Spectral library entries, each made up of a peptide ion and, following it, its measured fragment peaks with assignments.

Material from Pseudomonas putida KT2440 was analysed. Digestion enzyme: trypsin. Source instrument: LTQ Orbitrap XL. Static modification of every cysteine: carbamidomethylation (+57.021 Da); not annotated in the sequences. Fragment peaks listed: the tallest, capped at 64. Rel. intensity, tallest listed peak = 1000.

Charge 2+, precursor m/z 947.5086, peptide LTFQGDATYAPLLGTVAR
165.102 37
215.139 82 "b2"
276.134 293 "int. FQ"
344.197 128 "b3-H2O"
503.291 209 "y5"
521.082 126
818.422 84
818.921 179
826.516 1000 "y8"
897.549 643 "y9"
1060.613 654 "y10"
1161.665 582 "y11"
1232.700 334 "y12"
1347.731 146 "y13"
1404.745 666 "y14"
Reliability: secure